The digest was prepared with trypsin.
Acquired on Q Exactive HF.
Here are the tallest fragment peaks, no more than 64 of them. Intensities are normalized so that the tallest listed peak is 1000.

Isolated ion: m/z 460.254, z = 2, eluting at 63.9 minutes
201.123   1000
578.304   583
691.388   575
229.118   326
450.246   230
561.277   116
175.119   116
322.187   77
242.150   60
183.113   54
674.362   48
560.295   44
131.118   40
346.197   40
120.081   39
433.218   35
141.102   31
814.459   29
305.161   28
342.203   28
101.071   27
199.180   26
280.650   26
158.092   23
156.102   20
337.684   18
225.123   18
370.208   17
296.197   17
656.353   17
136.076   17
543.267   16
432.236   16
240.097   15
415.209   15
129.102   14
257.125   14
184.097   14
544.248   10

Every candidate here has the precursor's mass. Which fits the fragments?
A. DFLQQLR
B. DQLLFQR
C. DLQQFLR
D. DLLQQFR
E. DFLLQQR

Choice D, DLLQQFR. The b and y ions that match come to 1 for A, 2 for B, 4 for C, 8 for D and 1 for E.

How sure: 0.99
Fragment annotation: [(201.123, "a2"), (578.304, "y4"), (691.388, "y5"), (229.118, "b2"), (450.246, "y3"), (561.277, "y4-NH3"), (175.119, "y1"), (322.187, "y2"), (242.150, "int(LQ)"), (674.362, "y5-NH3"), (560.295, "y4-H2O"), (346.197, "y5²⁺"), (120.081, "imm. F"), (433.218, "y3-NH3"), (305.161, "y2-NH3"), (342.203, "b3"), (101.071, "imm. Q"), (158.092, "y1-NH3"), (337.684, "y5-NH3²⁺"), (370.208, "int(LQQ)"), (432.236, "y3-H2O"), (257.125, "int(QQ)")]